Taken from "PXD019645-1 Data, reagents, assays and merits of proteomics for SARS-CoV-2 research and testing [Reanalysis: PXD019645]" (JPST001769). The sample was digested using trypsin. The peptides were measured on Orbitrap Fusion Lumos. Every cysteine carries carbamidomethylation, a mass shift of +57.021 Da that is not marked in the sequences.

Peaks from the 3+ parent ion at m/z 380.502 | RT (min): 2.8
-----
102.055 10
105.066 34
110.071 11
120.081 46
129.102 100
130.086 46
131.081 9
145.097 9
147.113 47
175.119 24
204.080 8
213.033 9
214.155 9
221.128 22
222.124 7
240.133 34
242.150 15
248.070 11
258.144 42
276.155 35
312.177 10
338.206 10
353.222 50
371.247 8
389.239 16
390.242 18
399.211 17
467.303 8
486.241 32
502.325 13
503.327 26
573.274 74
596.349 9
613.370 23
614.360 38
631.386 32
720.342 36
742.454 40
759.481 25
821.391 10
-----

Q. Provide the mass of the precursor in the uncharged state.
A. 1138.484 Da, calculated as (m/z − 1.00728) × 3.

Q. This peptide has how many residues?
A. It has 10 residues.

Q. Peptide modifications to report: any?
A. No, none.

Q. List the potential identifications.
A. {"SCATFSSSHR": "high, 99%"}

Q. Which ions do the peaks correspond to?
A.
573.274,y5
120.081,F immonium
720.342,y6
486.241,y4
175.119,y1
399.211,y3
110.071,H immonium
248.070,b2
312.177,y2
821.391,y7

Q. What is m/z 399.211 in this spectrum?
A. The signal at m/z 399.211 is annotated y3: the last 3 residues (SHR), charge 1+.

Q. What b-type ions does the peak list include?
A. b2.